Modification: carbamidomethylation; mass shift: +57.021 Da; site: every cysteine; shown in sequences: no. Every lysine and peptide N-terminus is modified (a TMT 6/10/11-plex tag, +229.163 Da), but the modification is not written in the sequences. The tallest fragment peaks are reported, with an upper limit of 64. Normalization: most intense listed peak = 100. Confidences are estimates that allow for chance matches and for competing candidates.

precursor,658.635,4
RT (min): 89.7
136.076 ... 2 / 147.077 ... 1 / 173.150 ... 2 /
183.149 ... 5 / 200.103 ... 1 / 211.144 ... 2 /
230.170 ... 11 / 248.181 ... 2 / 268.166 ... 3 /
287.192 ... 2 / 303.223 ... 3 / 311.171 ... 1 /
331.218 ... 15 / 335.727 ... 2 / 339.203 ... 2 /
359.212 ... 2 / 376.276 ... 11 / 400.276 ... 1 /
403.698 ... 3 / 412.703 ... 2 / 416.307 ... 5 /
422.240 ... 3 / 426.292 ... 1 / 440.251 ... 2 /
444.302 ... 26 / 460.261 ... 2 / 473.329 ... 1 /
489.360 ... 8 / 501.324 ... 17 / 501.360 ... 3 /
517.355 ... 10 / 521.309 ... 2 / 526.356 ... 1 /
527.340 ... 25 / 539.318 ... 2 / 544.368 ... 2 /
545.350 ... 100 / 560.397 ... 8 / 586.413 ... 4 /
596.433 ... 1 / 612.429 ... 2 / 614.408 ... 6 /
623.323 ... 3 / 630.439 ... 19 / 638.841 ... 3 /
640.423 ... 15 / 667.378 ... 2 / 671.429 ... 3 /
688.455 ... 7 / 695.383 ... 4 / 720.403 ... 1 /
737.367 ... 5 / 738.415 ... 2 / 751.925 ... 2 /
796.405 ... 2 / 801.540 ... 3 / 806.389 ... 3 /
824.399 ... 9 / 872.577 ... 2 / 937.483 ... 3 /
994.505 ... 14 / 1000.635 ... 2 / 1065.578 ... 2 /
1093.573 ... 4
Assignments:
mz,ion
136.076,imm. Y
230.170,cleaved tag
268.166,int. PIG
331.218,a1
339.203,int. PIGA
359.212,b1
376.276,y1
440.251,int. PIGAT
460.261,b2
489.360,y2
539.318,int. PIGATV
560.397,y3
623.323,b3
671.429,y4-NH3
688.455,y4
737.367,b4
796.405,a5
801.540,y5
806.389,b5-H2O
824.399,b5
872.577,y6
937.483,b6
994.505,b7
1000.635,y7
1065.578,a8
1093.573,b8
Proposed peptide: ETYNSLGVPIGATVQAIQAIK, 99%
Elemental formula: C113[13C]8H201N27[15N]2O35
Monoisotopic mass: 2630.5049 Da
Intensity explained: 31%
Bond coverage: 15 of 20
Protein match: Allophycocyanin beta chain (apcB, P06113)
Protein's organism: Synechococcus sp.

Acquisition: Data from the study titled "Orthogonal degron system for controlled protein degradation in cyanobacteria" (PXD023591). Organism(s): Synechococcus elongatus PCC 7942 = FACHB-805. Recorded for this sample: strain: PCC 7942; method: TMT labelling, nanoLC-MS/MS Q Exactive HF-X, HCD DDA; mixed conditions: uninduced, 2 h induced, 4 h induced degron system (3 replicates each). Digestion enzyme: trypsin.